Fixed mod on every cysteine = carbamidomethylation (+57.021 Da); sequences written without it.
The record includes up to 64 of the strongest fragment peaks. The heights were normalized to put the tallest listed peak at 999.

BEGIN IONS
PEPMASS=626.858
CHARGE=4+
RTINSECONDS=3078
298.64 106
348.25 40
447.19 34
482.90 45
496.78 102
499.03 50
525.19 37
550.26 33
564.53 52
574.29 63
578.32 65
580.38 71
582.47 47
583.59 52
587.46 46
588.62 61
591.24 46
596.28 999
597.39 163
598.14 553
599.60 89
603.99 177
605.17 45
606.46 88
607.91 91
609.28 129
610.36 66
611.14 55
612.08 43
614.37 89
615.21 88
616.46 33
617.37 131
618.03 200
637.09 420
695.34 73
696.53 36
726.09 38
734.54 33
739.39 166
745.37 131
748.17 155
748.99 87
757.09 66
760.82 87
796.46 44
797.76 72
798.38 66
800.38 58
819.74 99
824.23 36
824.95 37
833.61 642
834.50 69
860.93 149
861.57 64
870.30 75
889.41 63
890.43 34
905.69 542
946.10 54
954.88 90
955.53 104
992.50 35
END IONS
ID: TGIPVKAEPVPKPPPETAVPPGTPK
Assignment confidence: probable
Mods: none
Monoisotopic mass: 2503.4050 Da
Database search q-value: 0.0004
From protein: Protein bassoon (Bsn, O88778)
Position in protein: 607-631
Species: Rattus norvegicus
Stretches of unproven order: T1-I3, P4-E8, P9-V10, P11-K12, P13-E16, T17-A18, V19-K25
Annotated peaks:
- b6++ or y6++, 298.64
- b10++, 496.78
- y6 or b6, 596.28
- b12++, 609.28
- y19+++ or b19+++, 637.09
- y7, 695.34
- y7 M+1, 696.53
- y22+++, 745.37
- y15++, 757.09
- b8, 796.46
- b16++, 819.74
- b17-H2O++, 860.93
- b18++, 905.69
- y19++ or b19++, 954.88
- b10, 992.50

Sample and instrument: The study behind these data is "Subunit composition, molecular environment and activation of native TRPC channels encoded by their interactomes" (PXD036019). Organisms in this study: Mus musculus and Rattus norvegicus. Proteins were cut into peptides with trypsin. Fragment m/z values are accurate only to about 0.5.